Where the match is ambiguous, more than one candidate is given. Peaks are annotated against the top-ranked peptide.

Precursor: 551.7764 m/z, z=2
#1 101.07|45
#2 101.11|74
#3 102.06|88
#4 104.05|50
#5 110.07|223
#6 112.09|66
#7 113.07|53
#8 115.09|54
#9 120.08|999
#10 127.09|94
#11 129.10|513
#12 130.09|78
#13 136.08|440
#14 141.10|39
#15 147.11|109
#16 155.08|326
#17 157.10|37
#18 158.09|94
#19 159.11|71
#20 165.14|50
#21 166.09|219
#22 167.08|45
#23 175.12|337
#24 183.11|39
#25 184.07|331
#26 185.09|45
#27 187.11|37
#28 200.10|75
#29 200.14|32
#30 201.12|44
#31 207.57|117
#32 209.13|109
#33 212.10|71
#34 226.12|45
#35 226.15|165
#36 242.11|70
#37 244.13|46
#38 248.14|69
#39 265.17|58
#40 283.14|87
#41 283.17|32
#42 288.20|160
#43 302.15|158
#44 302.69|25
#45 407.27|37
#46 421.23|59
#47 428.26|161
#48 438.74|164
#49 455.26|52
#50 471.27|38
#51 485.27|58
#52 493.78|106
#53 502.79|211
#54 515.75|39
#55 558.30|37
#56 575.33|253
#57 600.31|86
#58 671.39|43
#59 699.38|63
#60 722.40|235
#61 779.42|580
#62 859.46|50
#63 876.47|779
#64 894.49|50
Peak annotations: 101.11 is a1; 112.09 is immonium R-NH3; 120.08 is immonium F; 127.09 is PG-CO internal; 155.08 is PG internal; 158.09 is y1-NH3; 175.12 is y1; 209.13 is b2-NH3; 226.15 is b2; 265.17 is b3-H2O; 283.17 is b3; 288.20 is y2; 302.15 is PGF internal; 428.26 is y4-H3PO4; 438.74 is y8-H3PO4^2; 502.79 is parent-H3PO4^2; 575.33 is y5-H3PO4; 722.40 is y6-H3PO4; 779.42 is y7-H3PO4; 876.47 is y8-H3PO4
Candidate: KPGFFAS[Phospho]LR
Assignment confidence: very high, 99%
Modifications: phosphorylation on S7; Elemental formula: C49H76N13O14P; Calculated mass: 1101.5372 Da; Mass error: +0.9 ppm; Matched intensity: 56%; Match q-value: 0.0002; Source protein: MARVEL domain-containing protein (NCU03735, Q1K7X4); Residues: 195-203; Organism: Neurospora crassa; Measured neutral mass: 1101.538 Da; Order not fixed by the main ion series: K1-P2, F4-S7

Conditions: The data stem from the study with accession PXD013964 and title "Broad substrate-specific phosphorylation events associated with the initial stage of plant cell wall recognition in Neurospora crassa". Sample species: Neurospora crassa. Experimental condition: strain: FGSC 2489; genotype: wild type; medium: Vogel's salts, pre-grown on 2% sucrose; treatment: D-galacturonic acid + L-rhamnose; dose: 1 mM each; time: 2 minute; extract: IMAC phosphopeptide enrichment. Protein cleavage by trypsin. What were the spectra measured on? Q Exactive.